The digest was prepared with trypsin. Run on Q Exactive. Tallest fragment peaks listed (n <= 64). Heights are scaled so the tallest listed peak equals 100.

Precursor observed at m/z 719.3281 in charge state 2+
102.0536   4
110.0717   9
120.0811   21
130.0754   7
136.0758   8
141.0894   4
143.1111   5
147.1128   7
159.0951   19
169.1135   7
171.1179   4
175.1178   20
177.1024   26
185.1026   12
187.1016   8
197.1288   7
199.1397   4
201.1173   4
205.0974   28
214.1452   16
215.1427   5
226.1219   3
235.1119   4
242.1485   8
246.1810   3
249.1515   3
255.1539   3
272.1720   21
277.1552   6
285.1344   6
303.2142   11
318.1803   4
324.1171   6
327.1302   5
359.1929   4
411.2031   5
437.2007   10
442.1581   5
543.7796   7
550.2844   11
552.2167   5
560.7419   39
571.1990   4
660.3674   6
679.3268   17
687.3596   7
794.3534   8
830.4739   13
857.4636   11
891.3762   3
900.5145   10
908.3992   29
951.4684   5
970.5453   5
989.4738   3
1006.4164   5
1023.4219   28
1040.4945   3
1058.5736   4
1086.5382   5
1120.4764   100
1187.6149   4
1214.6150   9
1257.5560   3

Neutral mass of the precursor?
1436.642 Da = 2 × (m/z − 1.00728).

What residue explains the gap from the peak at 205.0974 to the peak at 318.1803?
Observed difference: 113.0829. Matching residue: leucine or isoleucine (L/I). Residue mass: 113.0841.

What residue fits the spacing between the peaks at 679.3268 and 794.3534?
Between the peaks lies a gap of 115.0266, matching aspartate (D), for which the residue mass is 115.0269.

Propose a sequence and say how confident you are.
GFIPDNDEILC[Methylthio]R 0.99

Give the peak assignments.
imm(E) at 102.0536; imm(F) at 120.0811; y1 at 175.1178; a2 at 177.1024; b2 at 205.0974; b3 at 318.1803; y2 at 324.1171; PDN internal at 327.1302; y3 at 437.2007; PDND internal at 442.1581; y4 at 550.2844; y9^2 at 560.7419; PDNDE internal at 571.1990; y5 at 679.3268; y6 at 794.3534; y7-NH3 at 891.3762; y7 at 908.3992; y8 at 1023.4219; y9 at 1120.4764